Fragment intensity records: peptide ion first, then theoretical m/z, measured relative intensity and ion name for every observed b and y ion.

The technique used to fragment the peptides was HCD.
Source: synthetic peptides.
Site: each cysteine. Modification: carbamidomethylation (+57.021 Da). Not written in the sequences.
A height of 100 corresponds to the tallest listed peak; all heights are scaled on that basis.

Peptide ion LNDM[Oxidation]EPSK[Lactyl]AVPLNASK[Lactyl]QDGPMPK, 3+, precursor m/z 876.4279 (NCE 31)
147.113 48 y_1
228.134 7 b_2
244.166 100 y_2
343.161 34 b_3
375.206 6 y_3
486.745 6 y_8^2
490.197 13 b_4
502.224 10 b_8^2
529.280 57 y_5
537.742 24 b_9^2
619.239 9 b_5
622.801 7 y_11^2
644.307 18 y_6
716.292 9 b_6
727.869 87 y_13^2
749.366 11 b_13^2
772.366 21 y_7
777.403 39 y_14^2
812.922 6 y_15^2
928.459 2 b_16^2
956.496 11 y_17^2
972.482 22 y_8
1003.440 14 b_8
1059.514 15 y_9
1074.477 35 b_9
1127.039 3 b_20^2
1130.551 11 y_10
1173.546 19 b_10
1244.594 43 y_11
1357.678 7 y_12
1454.731 55 y_13

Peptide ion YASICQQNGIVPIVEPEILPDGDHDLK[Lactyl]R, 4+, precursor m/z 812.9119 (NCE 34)
175.119 12 y_1
235.108 8 b_2
322.140 4 b_3
370.706 3 y_5^2
375.235 2 y_2
413.211 2 y_10^3
456.730 5 y_7^2
488.319 9 y_3
514.244 2 y_8^2
526.270 5 y_13^3
562.770 24 y_9^2
603.346 3 y_4
619.312 10 y_10^2
672.353 7 y_17^3
675.854 3 y_11^2
740.405 21 y_5
788.902 38 y_13^2
853.423 4 y_14^2
855.432 1 y_6
902.957 7 y_15^2
912.453 21 y_7
1008.026 15 y_17^2
1022.436 3 b_9
1027.480 6 y_8
1124.533 100 y_9
1237.617 24 y_10
1350.701 6 y_11
1479.744 4 y_12
1576.797 34 y_13
1705.839 5 y_14
1804.908 3 y_15

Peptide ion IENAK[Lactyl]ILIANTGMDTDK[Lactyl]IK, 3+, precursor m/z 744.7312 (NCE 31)
147.113 39 y_1
243.134 59 b_2
260.197 15 y_2
314.669 8 b_5^2
338.697 1 y_5^2
357.177 32 b_3
427.753 9 b_7^2
428.214 15 b_4
460.313 30 y_3
461.731 1 y_7^2
484.295 7 b_8^2
490.242 4 y_8^2
540.766 4 y_9^2
575.340 31 y_4
576.835 2 b_10^2
597.787 5 y_10^2
628.330 74 b_5
676.388 42 y_5
689.848 1 y_12^2
741.414 85 b_6
791.415 66 y_6
854.498 77 b_7
922.455 45 y_7
967.582 15 b_8
979.477 100 y_8
1038.619 5 b_9
1080.524 34 y_9
1194.567 34 y_10
1265.604 37 y_11
1378.688 8 y_12
1491.772 5 y_13

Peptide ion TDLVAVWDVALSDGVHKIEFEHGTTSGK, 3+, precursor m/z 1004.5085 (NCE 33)
147.113 100 y_1
204.134 25 y_2
217.082 23 b_2
330.166 31 b_3
429.234 23 b_4
482.230 23 y_9^2
599.340 47 b_6
1070.552 66 b_10
1183.636 42 b_11

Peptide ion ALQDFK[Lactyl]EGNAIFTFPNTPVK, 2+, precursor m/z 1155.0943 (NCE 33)
147.113 8 y_1
185.128 8 b_2
246.181 2 y_2
313.187 6 b_3
343.234 35 y_3
428.214 13 b_4
444.282 10 y_4
558.325 3 y_5
575.282 5 b_5
655.377 100 y_6
775.398 4 b_6
802.446 21 y_7
903.493 17 y_8
961.463 1 b_8
1050.562 34 y_9
1075.505 2 b_9
1146.543 7 b_10
1163.646 14 y_10
1234.683 10 y_11
1259.627 1 b_11
1348.726 5 y_12
1405.747 20 y_13
1534.790 14 y_14
1734.906 5 y_15
1881.974 1 y_16
1997.001 2 y_17

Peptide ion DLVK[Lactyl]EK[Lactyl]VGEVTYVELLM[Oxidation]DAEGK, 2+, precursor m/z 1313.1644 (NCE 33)
147.113 10 y_1
204.134 32 y_2
229.118 100 b_2
328.187 41 b_3
333.177 24 y_3
404.214 41 y_4
519.241 47 y_5
528.303 88 b_4
657.345 80 b_5
666.276 64 y_6
779.360 65 y_7
857.461 72 b_6
892.444 55 y_8
956.530 23 b_7
1021.487 56 y_9
1120.555 25 y_10
1142.594 11 b_9
1283.619 10 y_11
1384.667 26 y_12
1483.735 17 y_13
1669.799 32 y_15

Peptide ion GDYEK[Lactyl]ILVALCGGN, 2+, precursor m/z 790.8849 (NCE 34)
133.061 100 y_1
173.056 50 b_2
190.082 32 y_2
247.104 48 y_3
336.119 24 b_3
465.162 28 b_4
531.279 56 b_9^2
665.278 87 b_5
778.362 71 b_6
891.446 30 b_7
990.514 16 b_8
1061.551 21 b_9
1334.666 11 b_11

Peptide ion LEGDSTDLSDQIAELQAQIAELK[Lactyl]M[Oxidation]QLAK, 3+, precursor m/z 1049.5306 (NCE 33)
147.113 50 y_1
218.150 34 y_2
243.134 43 b_2
300.155 100 b_3
331.234 22 y_3
415.182 14 b_4
459.293 16 y_4
603.262 15 b_6
606.328 44 y_5
718.289 23 b_7
806.444 59 y_6
831.373 84 b_8
919.528 29 y_7
1048.571 30 y_8
1119.608 89 y_9
1161.491 58 b_11
1232.692 35 y_10
1274.575 21 b_12
1345.612 14 b_13
1360.750 14 y_11
1431.788 14 y_12
1474.654 28 b_14

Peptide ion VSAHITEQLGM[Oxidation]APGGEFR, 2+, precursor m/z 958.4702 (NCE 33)
175.119 32 y_1
187.108 3 b_2
322.187 28 y_2
395.204 100 b_4
508.288 42 b_5
565.273 3 y_5
609.336 10 b_6
662.326 48 y_6
733.359 23 b_15^2
733.363 23 y_7
738.378 10 b_7
829.901 9 y_15^2
866.437 16 b_8
937.420 25 y_9
979.521 12 b_9
1036.542 6 b_10
1050.504 15 y_10
1178.562 12 y_11
1183.578 5 b_11
1254.615 5 b_12
1307.605 8 y_12
1408.653 50 y_13
1521.737 15 y_14

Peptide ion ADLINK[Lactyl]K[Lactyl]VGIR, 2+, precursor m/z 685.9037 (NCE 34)
175.119 17 y_1
187.071 7 b_2
288.203 4 y_2
300.155 32 b_3
345.224 26 y_3
413.239 2 b_4
422.766 2 y_6^2
444.293 19 y_4
479.788 3 y_7^2
527.282 2 b_5
536.330 2 y_8^2
592.872 1 y_9^2
644.409 25 y_5
727.398 2 b_6
844.525 24 y_6
927.515 1 b_7
958.568 100 y_7
1071.652 24 y_8
1083.604 2 b_9
1184.736 4 y_9